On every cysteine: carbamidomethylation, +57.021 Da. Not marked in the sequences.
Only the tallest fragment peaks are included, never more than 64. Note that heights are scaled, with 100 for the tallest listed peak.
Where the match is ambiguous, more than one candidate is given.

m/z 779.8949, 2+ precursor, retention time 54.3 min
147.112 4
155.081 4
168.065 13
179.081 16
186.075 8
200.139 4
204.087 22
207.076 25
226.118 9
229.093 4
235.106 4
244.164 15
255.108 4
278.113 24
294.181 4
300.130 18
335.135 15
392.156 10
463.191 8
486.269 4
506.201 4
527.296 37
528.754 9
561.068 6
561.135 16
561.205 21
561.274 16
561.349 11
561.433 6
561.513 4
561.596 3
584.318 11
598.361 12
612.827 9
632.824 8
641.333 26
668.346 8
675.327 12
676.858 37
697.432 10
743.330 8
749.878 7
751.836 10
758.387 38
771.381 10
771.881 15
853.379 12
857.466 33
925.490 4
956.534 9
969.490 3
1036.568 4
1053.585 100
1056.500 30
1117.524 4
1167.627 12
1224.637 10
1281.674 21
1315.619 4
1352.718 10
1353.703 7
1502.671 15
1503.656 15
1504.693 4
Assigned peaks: 147.112: y1 +K, 244.164: y2 +P, 598.361: y5 +RPT, 697.432: y6 +V, 857.466: y7 +C, 956.534: y8 +V, 1053.585: y9 +P, 527.296: y9(2+), 1167.627: y10 +N, 584.318: y10(2+), 612.827: y11(2+) +G, 1281.674: y12 +G, 641.333: y12(2+), 1352.718: y13 +A, 676.858: y13(2+), 207.076: b1 +[Carbamyl]-Y, 278.113: b2 +A, 335.135: b3 +G, 392.156: b4 +G, 506.201: b5 +N, 1117.524: b10, 1315.619: b12 +PT, 1036.568: y9-17, 632.824: y12-17(2+), 668.346: y13-17(2+), 179.081: a1, 771.381: prec-17(2+), 229.093: internal GGN, 300.130: internal AGGN, 771.881: prec-17(2+)+i
Sequence: [Carbamyl]-YAGGNPVCVRPTPK, almost certain
Elemental formula: C67H107N21O20S
Precursor mass error: +2.0 ppm
Intensity explained: 59%
Backbone bonds with an ion: 12 of 13
Protein match: PCNA-associated factor (PCLAF, Q15004)
Organism: Homo sapiens
Measured neutral mass: 1557.775 Da

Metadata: Sampled organism(s): Homo sapiens. The sample: strain: NB4; material: cells; medium: RPMI-1640; method: label-free nanoLC-MS/MS, Q Exactive, Top10 HCD. The proteins had been digested by trypsin. Which fragmentation method? HCD.